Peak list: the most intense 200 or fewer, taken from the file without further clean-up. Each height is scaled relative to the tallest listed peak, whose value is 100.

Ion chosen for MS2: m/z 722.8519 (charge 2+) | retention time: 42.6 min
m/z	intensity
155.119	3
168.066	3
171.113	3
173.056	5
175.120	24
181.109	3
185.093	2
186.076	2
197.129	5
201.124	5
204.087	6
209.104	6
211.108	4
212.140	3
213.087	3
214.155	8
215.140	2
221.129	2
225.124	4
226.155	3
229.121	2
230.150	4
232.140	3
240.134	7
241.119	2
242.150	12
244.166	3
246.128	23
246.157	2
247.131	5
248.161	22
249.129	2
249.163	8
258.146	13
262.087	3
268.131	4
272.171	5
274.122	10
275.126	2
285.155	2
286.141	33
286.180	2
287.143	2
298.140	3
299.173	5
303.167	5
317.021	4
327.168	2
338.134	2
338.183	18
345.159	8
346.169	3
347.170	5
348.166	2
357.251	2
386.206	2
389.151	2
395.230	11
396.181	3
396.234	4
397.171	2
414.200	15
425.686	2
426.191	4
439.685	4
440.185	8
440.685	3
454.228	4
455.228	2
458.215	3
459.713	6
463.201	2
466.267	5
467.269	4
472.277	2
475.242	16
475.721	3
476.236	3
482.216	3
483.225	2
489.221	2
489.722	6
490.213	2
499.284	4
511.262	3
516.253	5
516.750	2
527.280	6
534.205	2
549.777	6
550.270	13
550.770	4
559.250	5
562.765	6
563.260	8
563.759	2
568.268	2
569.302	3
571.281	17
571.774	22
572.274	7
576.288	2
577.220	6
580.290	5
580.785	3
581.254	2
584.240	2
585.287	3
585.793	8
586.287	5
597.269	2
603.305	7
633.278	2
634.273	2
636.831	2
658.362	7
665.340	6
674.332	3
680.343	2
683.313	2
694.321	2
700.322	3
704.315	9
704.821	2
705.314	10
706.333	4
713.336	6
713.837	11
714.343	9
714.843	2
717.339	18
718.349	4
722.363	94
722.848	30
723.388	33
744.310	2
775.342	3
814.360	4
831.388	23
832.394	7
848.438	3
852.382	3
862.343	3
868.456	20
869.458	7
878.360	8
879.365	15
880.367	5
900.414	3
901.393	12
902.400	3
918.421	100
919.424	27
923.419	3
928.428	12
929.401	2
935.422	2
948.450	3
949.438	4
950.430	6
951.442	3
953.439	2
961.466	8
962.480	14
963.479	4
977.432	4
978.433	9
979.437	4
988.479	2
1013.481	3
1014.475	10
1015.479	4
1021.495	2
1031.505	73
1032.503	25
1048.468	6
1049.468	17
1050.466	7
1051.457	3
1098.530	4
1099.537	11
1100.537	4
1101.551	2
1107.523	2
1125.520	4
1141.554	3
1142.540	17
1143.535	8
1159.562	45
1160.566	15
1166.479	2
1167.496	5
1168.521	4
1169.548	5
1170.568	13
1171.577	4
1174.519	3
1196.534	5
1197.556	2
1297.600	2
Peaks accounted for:
int. GI	171.113
b2	173.056
y1	175.120
int. LS	201.124
int. IQ-CO	214.155
int. IQ	242.150
a3	258.146
b3-H2O	268.131
b3	286.141
b3 isotope	287.143
int. GIQ	299.173
y2	338.183
a4	386.206
b4-NH3	397.171
b4	414.200
y3-NH3	458.215
y7++	459.713
y3	475.242
y8++	516.253
y8++ isotope	516.750
b5	527.280
y9-H2O++	571.281
y9-NH3++	571.774
y9-NH3++ isotope	572.274
y9++	580.290
y4-H2O	585.287
y4	603.305
y10++	636.831
y11++	665.340
y5-NH3	700.322
y5	717.339
y5 isotope	718.349
precursor++	722.848
y6-NH3	814.360
y6	831.388
y6 isotope	832.394
y7-H2O	900.414
y7-NH3	901.393
y7-NH3 isotope	902.400
y7	918.421
y7 isotope	919.424
b9-NH3	953.439
y8-NH3	1014.475
y8-NH3 isotope	1015.479
y8	1031.505
y8 isotope	1032.503
b10	1107.523
y9-H2O	1141.554
y9-NH3	1142.540
y9-NH3 isotope	1143.535
y9	1159.562
y9 isotope	1160.566
Top hit: DGIQLSNNQHYR (prob. 99%)
Calculated mass: 1443.6855 Da | Mass error: +2.6 ppm | Intensity explained: 46% | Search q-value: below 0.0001 | Residues the ladder does not order: none

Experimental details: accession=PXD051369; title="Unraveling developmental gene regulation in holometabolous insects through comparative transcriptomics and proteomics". Sample: Bombyx mori. Cleaved with trypsin. MS instrument: Orbitrap Exploris 480 | fragmentation: HCD.